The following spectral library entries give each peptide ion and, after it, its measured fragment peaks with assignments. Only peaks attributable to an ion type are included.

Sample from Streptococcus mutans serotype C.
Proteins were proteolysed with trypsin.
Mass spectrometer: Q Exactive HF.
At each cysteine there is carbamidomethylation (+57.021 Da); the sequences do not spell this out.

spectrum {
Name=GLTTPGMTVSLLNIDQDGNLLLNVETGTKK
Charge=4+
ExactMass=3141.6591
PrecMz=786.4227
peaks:
227.176 (6) [int LL] | 244.093 (12) [int DQ]
254.150 (32) [b3-H2O] | 272.160 (20) [b3]
355.197 (58) [b4-H2O] | 373.211 (7) [b4]
433.279 (24) [y4] | 486.236 (8) [int PGMTV]
534.321 (30) [y5] | 573.270 (7) [int PGMTVS]
640.323 (7) [b7-H2O] | 663.360 (40) [y6]
762.430 (10) [y7] | 872.965 (37) [y16^2]
876.476 (74) [y8] | 927.462 (12) [b10-H2O]
929.490 (11) [y17^2] | 978.013 (9) [y18-NH3^2]
986.507 (25) [y18^2] | 989.562 (100) [y9]
1102.643 (80) [y10] | 1215.719 (29) [y11]
1386.770 (30) [y13] | 1501.809 (28) [y14]
1629.853 (7) [y15] | 1744.873 (9) [y16]
}
Estimated probability: 99%

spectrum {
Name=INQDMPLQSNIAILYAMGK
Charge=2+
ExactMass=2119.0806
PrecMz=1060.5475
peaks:
183.149 (7) [int PL-CO] | 200.138 (4) [a2]
204.134 (23) [y2] | 211.109 (5) [b2-NH3]
211.144 (6) [int PL] | 228.135 (24) [b2]
243.108 (23) [int NQ] | 244.092 (26) [int QD]
247.076 (5) [int DM] | 335.173 (27) [y3]
339.202 (23) [int PLQ] | 356.195 (5) [b3]
358.135 (46) [int NQD] | 375.133 (7) [int QDM]
386.203 (12) [int SNIA] | 406.210 (39) [y4]
454.194 (19) [b4-NH3] | 471.219 (41) [b4]
489.177 (19) [int NQDM] | 569.276 (36) [y5]
584.247 (4) [b5-H2O] | 602.262 (11) [b5]
653.361 (21) [int PLQSNI] | 682.356 (50) [y6]
795.442 (20) [y7] | 866.481 (35) [y8]
979.571 (4) [y9] | 1093.595 (13) [y10]
1180.636 (38) [y11] | 1308.688 (20) [y12]
1501.805 (5) [y14-NH3] | 1518.828 (100) [y14]
1649.866 (11) [y15]
}
Estimated probability: 99%

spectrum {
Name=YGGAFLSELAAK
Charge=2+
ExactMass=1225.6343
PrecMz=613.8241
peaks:
86.097 (26) [imm(L/I)] | 120.081 (25) [imm(F)]
129.102 (11) [y1-H2O] | 130.086 (3) [y1-NH3]
136.075 (100) [imm(Y)] | 147.112 (7) [y1]
186.087 (5) [int GGA] | 191.117 (3) [int AF-CO]
193.096 (11) [a2] | 201.122 (3) [y2-NH3]
217.080 (4) [int SE] | 218.149 (11) [y2]
219.111 (3) [int AF] | 221.091 (28) [b2]
233.164 (4) [int FL-CO] | 261.159 (3) [int FL]
276.133 (4) [int GAF] | 278.112 (46) [b3]
289.186 (13) [y3] | 312.155 (3) [int LSE-H2O]
321.154 (15) [a4] | 330.165 (8) [int LSE]
333.154 (5) [int GGAF] | 349.150 (8) [b4]
401.202 (7) [int SELA] | 402.269 (13) [y4]
531.315 (6) [y5] | 618.344 (32) [y6]
731.428 (29) [y7] | 878.495 (26) [y8]
949.532 (4) [y9] | 1006.553 (11) [y10]
1063.573 (22) [y11]
}
Estimated probability: 99%

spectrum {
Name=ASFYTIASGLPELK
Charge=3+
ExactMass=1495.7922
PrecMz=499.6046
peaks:
120.081 (72) [imm(F)] | 129.102 (23) [y1-H2O]
131.082 (9) [a2] | 136.075 (39) [imm(Y)]
147.113 (20) [y1] | 159.076 (9) [b2]
227.103 (41) [int PE] | 235.107 (9) [int SF]
243.651 (6) [y4^2] | 260.197 (43) [y2]
288.134 (7) [b3-H2O] | 340.188 (21) [int LPE]
371.226 (7) [y3-H2O] | 486.292 (100) [y4]
552.246 (7) [b5-H2O] | 656.399 (10) [y6]
743.426 (31) [y7] | 814.465 (22) [y8]
}
Estimated probability: 99%